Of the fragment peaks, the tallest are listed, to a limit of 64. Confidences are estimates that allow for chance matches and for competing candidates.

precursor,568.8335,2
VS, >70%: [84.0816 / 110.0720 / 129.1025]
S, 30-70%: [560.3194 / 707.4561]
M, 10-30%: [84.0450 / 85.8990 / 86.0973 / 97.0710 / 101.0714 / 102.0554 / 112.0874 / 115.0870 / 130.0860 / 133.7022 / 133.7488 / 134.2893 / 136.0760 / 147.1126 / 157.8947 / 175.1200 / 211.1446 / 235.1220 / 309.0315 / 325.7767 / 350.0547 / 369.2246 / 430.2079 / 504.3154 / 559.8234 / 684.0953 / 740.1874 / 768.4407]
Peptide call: ESGRPIKPPR
ID confidence: 90%
Explained intensity: 47% | Backbone bonds with an ion: 4 of 9 | Protein match: Bromodomain-containing protein 2 (BRD2, P25440) | Observed mass: 1135.652 Da | Order not shown by the fragments: S2-R4, P5-K7
Annotation: 175.1200 y1; 369.2246 y3; 707.4561 y6; 504.3154 y9^2; 430.2079 b4; 768.4407 b7; 102.0554 a1; 559.8234 precursor-H2O^2; 560.3194 precursor-NH3^2; 84.0450 immonium E-H2O; 84.0816 immonium K-NH3; 86.0973 immonium L/I; 112.0874 immonium R-NH3

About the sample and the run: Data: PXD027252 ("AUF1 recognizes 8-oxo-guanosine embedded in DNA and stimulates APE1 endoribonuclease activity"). Derived from Homo sapiens. Protease: trypsin. Tandem mass spectra were obtained on Q Exactive by means of HCD fragmentation.